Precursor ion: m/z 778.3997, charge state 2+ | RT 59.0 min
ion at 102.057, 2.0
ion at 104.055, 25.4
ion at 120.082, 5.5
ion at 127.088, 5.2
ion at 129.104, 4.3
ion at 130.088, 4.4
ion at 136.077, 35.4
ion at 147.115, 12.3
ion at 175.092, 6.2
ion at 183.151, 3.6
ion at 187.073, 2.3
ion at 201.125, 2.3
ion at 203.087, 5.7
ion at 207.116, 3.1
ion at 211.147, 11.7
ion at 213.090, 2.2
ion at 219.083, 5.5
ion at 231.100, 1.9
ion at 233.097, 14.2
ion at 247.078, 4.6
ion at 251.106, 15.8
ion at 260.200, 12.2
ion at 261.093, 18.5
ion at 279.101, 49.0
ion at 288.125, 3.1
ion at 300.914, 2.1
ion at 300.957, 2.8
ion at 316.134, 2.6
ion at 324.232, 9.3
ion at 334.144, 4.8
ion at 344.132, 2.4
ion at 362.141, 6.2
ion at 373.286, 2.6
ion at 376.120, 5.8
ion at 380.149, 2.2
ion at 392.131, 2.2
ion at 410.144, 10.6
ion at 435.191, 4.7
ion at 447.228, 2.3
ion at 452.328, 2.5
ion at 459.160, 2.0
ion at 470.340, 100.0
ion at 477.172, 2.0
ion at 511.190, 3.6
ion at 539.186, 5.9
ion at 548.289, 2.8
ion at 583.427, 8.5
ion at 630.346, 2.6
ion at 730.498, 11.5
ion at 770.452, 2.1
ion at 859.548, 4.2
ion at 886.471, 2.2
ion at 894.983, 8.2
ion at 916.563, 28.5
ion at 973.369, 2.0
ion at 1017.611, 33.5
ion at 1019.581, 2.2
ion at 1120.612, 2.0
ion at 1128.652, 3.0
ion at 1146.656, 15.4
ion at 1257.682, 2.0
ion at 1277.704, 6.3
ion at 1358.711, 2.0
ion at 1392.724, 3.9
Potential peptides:
1. YDMETGEFIPLIK 0.99
Monoisotopic mass: 1554.7640 Da | Error: +13.4 ppm | Protein's organism: Leuconostoc gelidum | Residues whose order the peaks leave open: none
Peak identities:
102.06 immonium E
104.06 immonium M
120.08 immonium F
129.10 y1-H2O
130.09 y1-NH3
136.08 immonium Y
147.12 y1
183.15 internal IP-CO
187.07 internal GE
211.15 internal IP
213.09 internal ET-H2O
219.08 internal DM-CO
231.10 internal ET
247.08 internal DM
251.11 a2
260.20 y2
261.09 b2-H2O
279.10 b2
288.13 internal ETG
316.13 internal GEF-H2O
324.23 internal IPL
334.14 internal GEF
344.13 internal MET-H2O
362.14 internal MET
373.29 y3
376.12 internal DME
392.13 b3-H2O
410.14 b3
435.19 internal TGEF
447.23 internal GEFI
452.33 y4-H2O
470.34 y4
477.17 internal DMET
511.19 a4
539.19 b4
583.43 y5
630.35 y11-H2O++
730.50 y6
859.55 y7
916.56 y8
973.37 b8
1017.61 y9
1128.65 y10-H2O
1146.66 y10
1277.70 y11
1392.72 y12

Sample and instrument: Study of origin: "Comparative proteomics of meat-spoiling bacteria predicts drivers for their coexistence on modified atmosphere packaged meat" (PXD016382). The proteins were cleaved with trypsin. Fragment spectra were generated by HCD and measured on Q Exactive HF-X.